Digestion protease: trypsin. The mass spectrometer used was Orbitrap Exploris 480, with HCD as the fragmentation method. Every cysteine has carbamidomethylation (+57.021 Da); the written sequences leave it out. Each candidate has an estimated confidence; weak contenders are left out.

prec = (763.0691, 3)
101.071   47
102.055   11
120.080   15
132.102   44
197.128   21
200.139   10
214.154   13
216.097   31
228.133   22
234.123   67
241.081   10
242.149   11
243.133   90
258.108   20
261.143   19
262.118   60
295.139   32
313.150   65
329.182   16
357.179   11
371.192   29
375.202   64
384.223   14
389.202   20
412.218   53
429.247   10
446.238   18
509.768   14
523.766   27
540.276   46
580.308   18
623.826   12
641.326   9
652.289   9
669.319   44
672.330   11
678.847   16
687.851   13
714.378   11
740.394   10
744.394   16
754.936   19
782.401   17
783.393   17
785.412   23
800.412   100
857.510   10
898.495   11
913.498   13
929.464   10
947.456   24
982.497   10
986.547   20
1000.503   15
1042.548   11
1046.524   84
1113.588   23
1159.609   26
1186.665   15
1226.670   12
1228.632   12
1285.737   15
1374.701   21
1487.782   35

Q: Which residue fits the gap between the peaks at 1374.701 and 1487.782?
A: The interval measures 113.081 and matches leucine or isoleucine (L/I), residue mass 113.084.

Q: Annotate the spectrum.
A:
* 132.102 = y1
* 261.143 = y2
* 389.202 = y3
* 800.412 = y7
* 913.498 = y8
* 262.118 = b2
* 375.202 = b3
* 446.238 = b4
* 947.456 = b9
* 1046.524 = b10
* 523.766 = b10++
* 1159.609 = b11
* 580.308 = b11++
* 623.826 = b12++
* 1374.701 = b13
* 687.851 = b13++
* 1487.782 = b14
* 744.394 = b14++
* 243.133 = y2-H2O
* 371.192 = y3-H2O
* 782.401 = y7-H2O
* 783.393 = y7-NH3
* 1228.632 = b12-H2O
* 678.847 = b13-H2O++
* 234.123 = a2
* 200.139 = internal QV-CO
* 214.154 = internal QI-CO
* 216.097 = internal SQ
* 228.133 = internal QV
* 242.149 = internal QI
* 258.108 = internal QE
* 295.139 = internal PSQ-H2O
* 313.150 = internal PSQ
* 329.182 = internal ISQ
* 412.218 = internal PSQV
* 540.276 = internal PSQVQ
* 669.319 = internal PSQVQE
* 101.071 = immonium Q
* 102.055 = immonium E
* 120.080 = immonium F

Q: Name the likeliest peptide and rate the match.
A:
1) NFLAGSKDNVISQIPSQVQEL (very strong)

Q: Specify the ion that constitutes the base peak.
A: What appears at m/z 800.412 is y7, namely the last 7 residues (PSQVQEL), charge 1+.

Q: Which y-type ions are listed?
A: y1, y2, y3, y7 and y8.

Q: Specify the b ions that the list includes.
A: b2, b3, b4, b9, b10, b11, b12, b13 and b14.

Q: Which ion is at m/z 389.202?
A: mz=389.202; ion=y3; description=the last 3 residues (QEL), charge 1+